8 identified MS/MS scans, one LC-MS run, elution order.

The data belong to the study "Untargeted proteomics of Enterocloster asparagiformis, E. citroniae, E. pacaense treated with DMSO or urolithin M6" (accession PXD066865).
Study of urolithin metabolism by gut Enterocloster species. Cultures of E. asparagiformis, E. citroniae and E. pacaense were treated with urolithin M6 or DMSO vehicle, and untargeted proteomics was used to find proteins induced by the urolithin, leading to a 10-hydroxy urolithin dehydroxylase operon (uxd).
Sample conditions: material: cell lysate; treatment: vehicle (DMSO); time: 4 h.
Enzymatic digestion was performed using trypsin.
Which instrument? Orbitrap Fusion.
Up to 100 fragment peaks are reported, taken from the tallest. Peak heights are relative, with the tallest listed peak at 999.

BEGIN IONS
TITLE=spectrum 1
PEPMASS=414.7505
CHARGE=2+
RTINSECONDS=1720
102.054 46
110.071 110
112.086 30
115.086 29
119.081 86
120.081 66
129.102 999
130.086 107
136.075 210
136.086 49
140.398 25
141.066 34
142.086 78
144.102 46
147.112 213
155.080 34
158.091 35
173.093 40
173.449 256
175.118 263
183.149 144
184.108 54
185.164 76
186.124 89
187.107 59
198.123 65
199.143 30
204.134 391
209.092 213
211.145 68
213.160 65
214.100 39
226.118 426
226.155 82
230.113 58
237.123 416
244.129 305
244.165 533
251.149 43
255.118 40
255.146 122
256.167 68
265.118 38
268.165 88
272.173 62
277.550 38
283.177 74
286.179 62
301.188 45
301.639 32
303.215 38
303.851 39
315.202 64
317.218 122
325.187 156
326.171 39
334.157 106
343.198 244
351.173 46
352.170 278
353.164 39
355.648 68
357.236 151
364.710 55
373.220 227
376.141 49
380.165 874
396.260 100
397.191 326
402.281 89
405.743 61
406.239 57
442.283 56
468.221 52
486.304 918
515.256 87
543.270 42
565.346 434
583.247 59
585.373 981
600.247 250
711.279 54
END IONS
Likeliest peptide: DKVITPR
Confidence: 99%
Runners-up: none found
Precursor neutral mass: 827.486 Da
Assigned peaks: y1+ (175.118), y2+ (272.173), y3+ (373.220), y4+ (486.304), y5+ (585.373), y6++ (357.236), b2+ (244.129), b3+ (343.198), y1-NH3+ (158.091), y2-NH3+ (255.146), b2-H2O+ (226.118), b3-H2O+ (325.187), b3-NH3+ (326.171), a3+ (315.202), precursor-H2O++ (405.743), precursor-NH3++ (406.239), immonium R-NH3 (112.086)

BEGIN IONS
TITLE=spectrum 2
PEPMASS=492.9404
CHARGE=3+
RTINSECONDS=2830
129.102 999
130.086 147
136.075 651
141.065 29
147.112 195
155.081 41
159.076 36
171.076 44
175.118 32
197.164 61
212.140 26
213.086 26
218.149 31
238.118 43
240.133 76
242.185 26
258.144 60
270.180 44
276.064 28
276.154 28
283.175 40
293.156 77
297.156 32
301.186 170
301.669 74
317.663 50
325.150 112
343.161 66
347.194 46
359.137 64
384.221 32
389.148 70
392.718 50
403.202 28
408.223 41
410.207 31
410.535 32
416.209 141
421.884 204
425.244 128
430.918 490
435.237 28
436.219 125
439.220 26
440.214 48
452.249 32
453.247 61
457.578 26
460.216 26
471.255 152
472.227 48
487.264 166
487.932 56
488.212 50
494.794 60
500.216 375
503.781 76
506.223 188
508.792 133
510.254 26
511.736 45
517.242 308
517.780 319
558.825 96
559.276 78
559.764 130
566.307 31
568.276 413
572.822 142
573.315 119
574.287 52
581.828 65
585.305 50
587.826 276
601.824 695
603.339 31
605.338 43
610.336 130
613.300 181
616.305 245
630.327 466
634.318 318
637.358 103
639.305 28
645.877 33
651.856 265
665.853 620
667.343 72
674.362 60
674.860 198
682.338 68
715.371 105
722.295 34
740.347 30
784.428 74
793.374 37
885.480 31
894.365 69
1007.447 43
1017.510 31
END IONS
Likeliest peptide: GEPRPRPPFPAQK
Confidence: 98%
Runners-up: none found
Precursor neutral mass: 1475.799 Da
Assigned peaks: y1+ (147.112), y7+ (784.428), y7++ (392.718), y11++ (645.877), y11+++ (430.918), b6++ (347.194), b9++ (517.780), b10++ (566.307), b11++ (601.824), b12++ (665.853), y1-H2O+ (129.102), y1-NH3+ (130.086), y2-NH3+ (258.144), y11-NH3++ (637.358), b8-H2O++ (435.237), b9-NH3+ (1017.510), a2+ (159.076), precursor-NH3+++ (487.264), int. PAQ (297.156)

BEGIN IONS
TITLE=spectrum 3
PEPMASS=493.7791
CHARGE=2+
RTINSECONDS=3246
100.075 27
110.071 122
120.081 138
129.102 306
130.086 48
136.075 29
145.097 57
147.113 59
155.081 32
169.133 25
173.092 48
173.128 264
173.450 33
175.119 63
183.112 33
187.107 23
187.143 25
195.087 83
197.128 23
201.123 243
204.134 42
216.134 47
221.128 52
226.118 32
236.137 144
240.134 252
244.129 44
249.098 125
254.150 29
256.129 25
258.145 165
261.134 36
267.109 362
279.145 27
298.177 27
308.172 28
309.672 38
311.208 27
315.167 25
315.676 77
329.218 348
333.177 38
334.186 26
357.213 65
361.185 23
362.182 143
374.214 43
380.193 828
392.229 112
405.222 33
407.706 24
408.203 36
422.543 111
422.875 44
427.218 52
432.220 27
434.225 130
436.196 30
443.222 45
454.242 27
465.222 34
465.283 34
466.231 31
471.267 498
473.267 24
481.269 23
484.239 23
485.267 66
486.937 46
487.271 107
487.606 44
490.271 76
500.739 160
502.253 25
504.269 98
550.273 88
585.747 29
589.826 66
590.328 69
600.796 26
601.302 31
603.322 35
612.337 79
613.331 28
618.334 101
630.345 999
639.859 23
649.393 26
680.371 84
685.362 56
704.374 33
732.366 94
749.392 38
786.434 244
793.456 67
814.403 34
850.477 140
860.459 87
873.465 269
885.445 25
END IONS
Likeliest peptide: ISGVPVTEGK
Confidence: 99%
Runners-up: none found
Precursor neutral mass: 985.544 Da
Assigned peaks: y1+ (147.113), y2+ (204.134), y3+ (333.177), y4+ (434.225), y6+ (630.345), y6++ (315.676), y8+ (786.434), y9+ (873.465), b2+ (201.123), b3+ (258.145), b4+ (357.213), y1-H2O+ (129.102), y1-NH3+ (130.086), y2-NH3+ (187.107), y3-H2O+ (315.167), y6-H2O+ (612.337), b2-H2O+ (183.112), b3-H2O+ (240.134), a2+ (173.128), a4+ (329.218), precursor-NH3++ (485.267), int. SGV-H2O (226.118), int. SGV (244.129), int. GVP (254.150), int. PVT (298.177), int. PVTE (427.218), int. PVTEG (484.239)
Probably mixed in: TFRPTEKFPQAR, charge 3, m/z 493.27; its peaks: y1+ (175.119), y3+ (374.214), b3+ (405.222), y4+ (471.267), b5+ (603.322), y5+ (618.334), b6+ (732.366), b7+ (860.459)

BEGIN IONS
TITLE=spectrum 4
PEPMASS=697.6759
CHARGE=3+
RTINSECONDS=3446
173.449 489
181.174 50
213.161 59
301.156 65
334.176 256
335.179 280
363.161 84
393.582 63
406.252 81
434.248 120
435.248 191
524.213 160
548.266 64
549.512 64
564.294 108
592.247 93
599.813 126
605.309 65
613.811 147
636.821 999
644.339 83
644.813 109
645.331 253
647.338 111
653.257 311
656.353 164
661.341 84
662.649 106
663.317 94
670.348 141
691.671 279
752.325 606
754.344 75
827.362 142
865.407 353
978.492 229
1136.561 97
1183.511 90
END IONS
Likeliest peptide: NTNRPEDKGTLIVESTC[+58.0055]R
Confidence: 90%
Runners-up: none found
Precursor neutral mass: 2090.006 Da
Assigned peaks: y4+ (524.213), y5+ (653.257), y6+ (752.325), y7+ (865.407), y8+ (978.492), y10+ (1136.561), b7+ (827.362), b11++ (613.811), b12++ (670.348), b10-H2O++ (548.266), b12-H2O++ (661.341), precursor-H2O+++ (691.671)

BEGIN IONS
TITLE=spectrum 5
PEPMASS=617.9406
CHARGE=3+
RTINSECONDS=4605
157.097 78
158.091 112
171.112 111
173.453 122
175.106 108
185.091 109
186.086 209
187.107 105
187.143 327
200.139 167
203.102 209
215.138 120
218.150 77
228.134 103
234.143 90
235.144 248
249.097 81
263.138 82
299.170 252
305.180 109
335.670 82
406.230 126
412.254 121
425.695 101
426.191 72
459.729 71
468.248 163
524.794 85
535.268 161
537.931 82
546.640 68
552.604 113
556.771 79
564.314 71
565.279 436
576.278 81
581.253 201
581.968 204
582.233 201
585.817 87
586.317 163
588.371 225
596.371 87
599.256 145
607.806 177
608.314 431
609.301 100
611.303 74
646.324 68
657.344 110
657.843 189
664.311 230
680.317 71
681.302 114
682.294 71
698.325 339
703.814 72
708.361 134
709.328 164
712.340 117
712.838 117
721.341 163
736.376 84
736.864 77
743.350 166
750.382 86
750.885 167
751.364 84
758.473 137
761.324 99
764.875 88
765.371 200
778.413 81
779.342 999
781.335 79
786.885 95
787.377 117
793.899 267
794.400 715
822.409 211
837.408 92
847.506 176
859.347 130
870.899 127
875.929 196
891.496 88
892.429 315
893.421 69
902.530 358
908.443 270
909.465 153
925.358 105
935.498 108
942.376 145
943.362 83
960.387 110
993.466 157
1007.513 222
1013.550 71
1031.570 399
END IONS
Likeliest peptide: QHFADVC[+58.0055]TLDEETASK
Confidence: 90%
Runners-up: none found
Precursor neutral mass: 1850.800 Da
Assigned peaks: y2+ (234.143), y3+ (305.180), y4+ (406.230), y5+ (535.268), y6+ (664.311), y7+ (779.342), y8+ (892.429), y9+ (993.466), b5+ (599.256), b6+ (698.325), b7+ (859.347), b8+ (960.387), y7-H2O+ (761.324), b2-NH3+ (249.097), b5-H2O+ (581.253), b5-NH3+ (582.233), b6-H2O+ (680.317), b6-NH3+ (681.302), b8-H2O+ (942.376), b8-NH3+ (943.362)
Probably mixed in: TTEGSGLGLSIAK, charge 2, m/z 617.34; its peaks: b2+ (203.102), y2+ (218.150), y6+ (588.371), y8+ (758.473), y10+ (902.530), y11+ (1031.570)

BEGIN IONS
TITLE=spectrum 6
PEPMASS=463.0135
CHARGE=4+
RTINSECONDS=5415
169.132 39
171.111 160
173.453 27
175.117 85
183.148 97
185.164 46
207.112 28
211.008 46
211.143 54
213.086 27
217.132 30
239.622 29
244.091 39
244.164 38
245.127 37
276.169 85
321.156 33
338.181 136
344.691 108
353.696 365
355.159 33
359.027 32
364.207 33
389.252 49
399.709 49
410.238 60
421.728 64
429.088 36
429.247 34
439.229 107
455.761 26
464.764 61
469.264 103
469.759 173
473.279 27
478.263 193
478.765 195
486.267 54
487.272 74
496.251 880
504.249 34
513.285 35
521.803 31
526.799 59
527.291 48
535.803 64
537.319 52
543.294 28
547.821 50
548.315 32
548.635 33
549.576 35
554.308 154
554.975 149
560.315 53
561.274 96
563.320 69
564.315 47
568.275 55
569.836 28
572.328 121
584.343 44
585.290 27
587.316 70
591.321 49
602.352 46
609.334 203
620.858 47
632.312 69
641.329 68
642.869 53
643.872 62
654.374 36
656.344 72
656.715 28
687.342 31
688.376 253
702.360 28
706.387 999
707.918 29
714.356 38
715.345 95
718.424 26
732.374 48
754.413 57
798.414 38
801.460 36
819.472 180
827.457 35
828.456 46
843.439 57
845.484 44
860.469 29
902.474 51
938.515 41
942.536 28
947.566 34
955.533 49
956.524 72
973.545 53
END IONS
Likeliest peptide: AVQDKNVFKLPLGTYR
Confidence: 99%
Runners-up: none found
Precursor neutral mass: 1848.025 Da
Assigned peaks: y1+ (175.117), y2+ (338.181), y3+ (439.229), y4+ (496.251), y5+ (609.334), y6+ (706.387), y6++ (353.696), y7+ (819.472), y7++ (410.238), y8+ (947.566), y9++ (547.821), y11++ (654.374), y12++ (718.424), y14+++ (560.315), b2+ (171.111), b8+ (902.474), b10++ (572.328), b11++ (620.858), y2-NH3+ (321.156), y4-H2O++ (239.622), y5-H2O+ (591.321), y6-H2O+ (688.376), y6-H2O++ (344.691), y7-H2O+ (801.460), b10-H2O++ (563.320), int. LP-CO (183.148), int. LP (211.143), int. QD (244.091), int. FK (276.169), int. FKL (389.252)

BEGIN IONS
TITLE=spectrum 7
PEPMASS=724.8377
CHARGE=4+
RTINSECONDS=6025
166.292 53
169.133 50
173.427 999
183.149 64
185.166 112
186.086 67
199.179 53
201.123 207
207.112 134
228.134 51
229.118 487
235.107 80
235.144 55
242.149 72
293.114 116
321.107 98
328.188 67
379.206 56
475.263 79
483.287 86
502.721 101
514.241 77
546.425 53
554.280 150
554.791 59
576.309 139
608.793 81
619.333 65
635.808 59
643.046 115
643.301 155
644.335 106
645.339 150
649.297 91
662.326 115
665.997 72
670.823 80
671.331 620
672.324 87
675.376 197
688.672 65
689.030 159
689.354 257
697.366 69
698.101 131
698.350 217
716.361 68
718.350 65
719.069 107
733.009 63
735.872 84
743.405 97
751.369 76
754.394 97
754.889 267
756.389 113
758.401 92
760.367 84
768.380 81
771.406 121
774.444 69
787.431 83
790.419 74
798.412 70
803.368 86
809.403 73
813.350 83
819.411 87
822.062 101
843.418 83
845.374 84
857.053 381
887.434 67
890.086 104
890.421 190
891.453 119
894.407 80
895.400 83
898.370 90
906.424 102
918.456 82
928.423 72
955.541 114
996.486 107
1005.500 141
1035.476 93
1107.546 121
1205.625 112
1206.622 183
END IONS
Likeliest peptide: VEVPESWKNC[+58.0055]EDEGLDYAVVTDGRK
Confidence: 90%
Runners-up: none found
Precursor neutral mass: 2895.322 Da
Assigned peaks: y4+ (475.263), y5+ (576.309), y6+ (675.376), y7+ (774.444), y18++ (1035.476), y22+++ (857.053), y22++++ (643.046), y23+++ (890.086), b2+ (229.118), b3+ (328.188), b5+ (554.280), y14-H2O++ (760.367), a2+ (201.123), y22++++ isotope (643.301), y23+++ isotope (890.421)

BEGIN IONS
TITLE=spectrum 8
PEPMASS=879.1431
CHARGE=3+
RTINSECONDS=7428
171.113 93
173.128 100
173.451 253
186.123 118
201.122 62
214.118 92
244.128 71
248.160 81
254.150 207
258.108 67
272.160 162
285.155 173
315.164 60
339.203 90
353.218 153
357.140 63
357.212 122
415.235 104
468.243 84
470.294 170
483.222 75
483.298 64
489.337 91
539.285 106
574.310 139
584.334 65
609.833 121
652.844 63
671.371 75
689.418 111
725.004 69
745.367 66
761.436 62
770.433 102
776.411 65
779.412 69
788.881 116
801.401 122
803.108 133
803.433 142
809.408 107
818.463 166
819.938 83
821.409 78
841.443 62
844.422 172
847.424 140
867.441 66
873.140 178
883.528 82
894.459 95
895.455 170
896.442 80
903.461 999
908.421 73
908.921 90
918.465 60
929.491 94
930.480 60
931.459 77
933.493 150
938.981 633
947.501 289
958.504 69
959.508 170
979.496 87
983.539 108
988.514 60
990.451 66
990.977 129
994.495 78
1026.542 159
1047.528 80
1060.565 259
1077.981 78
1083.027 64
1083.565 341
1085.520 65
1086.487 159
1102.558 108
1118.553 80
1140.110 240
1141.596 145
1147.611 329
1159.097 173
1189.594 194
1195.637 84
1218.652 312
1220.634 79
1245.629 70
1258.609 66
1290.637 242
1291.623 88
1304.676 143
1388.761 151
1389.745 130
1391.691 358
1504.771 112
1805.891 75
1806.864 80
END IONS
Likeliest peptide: IDKINSVLNSYGIASIEEAEKITK
Confidence: 99%
Runners-up: none found
Precursor neutral mass: 2634.407 Da
Assigned peaks: y2+ (248.160), y4+ (489.337), y6+ (689.418), y7+ (818.463), y8+ (947.501), y10+ (1147.611), y10++ (574.310), y11+ (1218.652), y11++ (609.833), y13+ (1388.761), y14++ (776.411), y15++ (819.938), y17++ (933.493), y19++ (1026.542), y20++ (1083.565), y21++ (1140.110), y22+++ (803.108), y23+++ (841.443), b3+ (357.212), b4+ (470.294), b5+ (584.334), b6+ (671.371), b7+ (770.433), b8+ (883.528), b12+ (1304.676), b12++ (652.844), y8-H2O+ (929.491), y8-NH3+ (930.480), y22-NH3++ (1195.637), b3-H2O+ (339.203), b15-H2O++ (779.412), a2+ (201.122), precursor-H2O+++ (873.140), int. IAS-H2O (254.150), int. IAS (272.160), int. INS (315.164)